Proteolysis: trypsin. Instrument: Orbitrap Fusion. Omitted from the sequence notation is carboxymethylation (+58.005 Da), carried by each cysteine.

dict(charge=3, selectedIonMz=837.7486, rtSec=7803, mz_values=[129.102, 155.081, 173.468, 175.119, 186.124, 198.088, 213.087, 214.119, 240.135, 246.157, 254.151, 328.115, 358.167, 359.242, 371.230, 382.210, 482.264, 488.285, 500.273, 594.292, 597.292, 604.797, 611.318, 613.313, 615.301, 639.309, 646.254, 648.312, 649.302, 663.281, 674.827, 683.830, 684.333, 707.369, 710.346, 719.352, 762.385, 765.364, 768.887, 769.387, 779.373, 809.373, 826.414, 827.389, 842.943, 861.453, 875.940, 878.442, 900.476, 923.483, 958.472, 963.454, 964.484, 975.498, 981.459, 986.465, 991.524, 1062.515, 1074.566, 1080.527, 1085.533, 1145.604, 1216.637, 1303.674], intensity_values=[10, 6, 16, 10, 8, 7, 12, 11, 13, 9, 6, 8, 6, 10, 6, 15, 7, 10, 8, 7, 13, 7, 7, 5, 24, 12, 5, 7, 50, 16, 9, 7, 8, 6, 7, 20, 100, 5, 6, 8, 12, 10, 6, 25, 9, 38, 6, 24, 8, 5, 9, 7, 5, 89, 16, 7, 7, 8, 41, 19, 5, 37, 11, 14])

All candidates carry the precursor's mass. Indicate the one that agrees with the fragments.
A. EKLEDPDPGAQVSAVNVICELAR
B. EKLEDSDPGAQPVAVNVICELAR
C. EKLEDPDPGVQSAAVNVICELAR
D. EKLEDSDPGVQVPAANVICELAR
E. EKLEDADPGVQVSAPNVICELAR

Chosen: C (EKLEDPDPGVQSAAVNVICELAR). Matched fragment ions of the b and y series: 19 for A, 16 for B, 24 for C, 12 for D and 12 for E.

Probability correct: 0.99
Matched peaks:
ion	m/z
internal PG	155.081
y1	175.119
internal VN-CO	186.124
internal DP	213.087
internal VN	214.119
b2-H2O	240.135
y2	246.157
internal PGV	254.151
internal DPD	328.115
y3	359.242
b3	371.230
internal PGVQ	382.210
b4-H2O	482.264
y4	488.285
b4	500.273
internal PDPGVQ	594.292
b5-H2O	597.292
b11++	604.797
b5	615.301
b12-H2O++	639.309
b12++	648.312
y5	649.302
b13-H2O++	674.827
b13++	683.830
b13++ 13C	684.333
y13-H2O++	707.369
b14-H2O++	710.346
b14++	719.352
y6	762.385
b15++	768.887
b15++ 13C	769.387
b7-H2O	809.373
b7	827.389
y16++	842.943
y7	861.453
y8-NH3	958.472
b9-H2O	963.454
y8	975.498
b9	981.459
b10-H2O	1062.515
y9	1074.566
b10	1080.527
y10	1145.604
y11	1216.637
y12	1303.674